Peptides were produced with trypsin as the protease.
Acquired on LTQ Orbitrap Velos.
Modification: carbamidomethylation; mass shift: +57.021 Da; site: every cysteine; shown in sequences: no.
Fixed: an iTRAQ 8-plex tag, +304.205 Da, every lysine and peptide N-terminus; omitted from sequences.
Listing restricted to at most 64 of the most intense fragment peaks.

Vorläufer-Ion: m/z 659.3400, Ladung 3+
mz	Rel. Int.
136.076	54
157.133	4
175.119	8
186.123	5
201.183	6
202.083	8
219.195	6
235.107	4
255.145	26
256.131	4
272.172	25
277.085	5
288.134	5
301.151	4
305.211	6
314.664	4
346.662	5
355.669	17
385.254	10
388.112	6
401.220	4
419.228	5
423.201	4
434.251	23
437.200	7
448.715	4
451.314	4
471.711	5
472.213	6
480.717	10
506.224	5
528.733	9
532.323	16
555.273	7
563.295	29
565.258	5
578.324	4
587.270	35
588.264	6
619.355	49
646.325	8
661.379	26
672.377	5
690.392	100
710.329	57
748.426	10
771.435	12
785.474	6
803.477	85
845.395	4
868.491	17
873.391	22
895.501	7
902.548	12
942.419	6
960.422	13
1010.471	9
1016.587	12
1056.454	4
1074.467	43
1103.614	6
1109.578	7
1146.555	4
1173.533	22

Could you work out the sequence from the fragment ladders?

For the precursor at m/z 659.3400 in charge state 3+, the neutral mass is 1974.998 Da.

We read the y series from the C-terminus, starting from water plus a proton (19.018):
y1 175.119: +156.101 = R
y2 272.172: +97.053 = P
y3 385.254: +113.082 = L/I
y4 532.323: +147.069 = F
y5 619.355: +87.032 = S
y6 690.392: +71.037 = A
y7 803.477: +113.085 = L/I
y8 902.548: +99.071 = V
y9 1016.587: +114.039 = N
y10 1103.614: +87.027 = S
Subtract the last y ion from the whole peptide (MH+): 872.39 = an unresolved gap

The b ladder begins at 1.007 (a proton) and is read from the N-terminus:
b1 434.251: +433.244 = E with the terminal +304.21
b2 563.295: +129.044 = E
b3 710.329: +147.034 = M(+15.99)
b4 873.391: +163.062 = Y
b5 960.422: +87.031 = S
b6 1074.467: +114.045 = N
b7 1173.533: +99.066 = V

The peptide that matches is EEM[Oxidation]YSNVLASFIPR, with a calculated mass of 1975.003 Da. Telling L from I takes more than these masses.

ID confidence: confident
Identified fragments: imm(Y) (136.076) | y1 (175.119) | internal-SN (202.083) | internal-SF (235.107) | y2-NH3 (255.145) | y2 (272.172) | internal-EM[Oxidation] (277.085) | internal-SNV (301.151) | cleaved tag (305.211) | y3 (385.254) | internal-LASF (419.228) | b1 (434.251) | y4 (532.323) | b2 (563.295) | y5 (619.355) | y6-H2O (672.377) | y6 (690.392) | b3 (710.329) | y7-H2O (785.474) | y7 (803.477) | a4 (845.395) | b4 (873.391) | y8 (902.548) | b5-H2O (942.419) | b5 (960.422) | b6-CH4SO (1010.471) | y9 (1016.587) | b6-H2O (1056.454) | b6 (1074.467) | y10 (1103.614) | b7 (1173.533)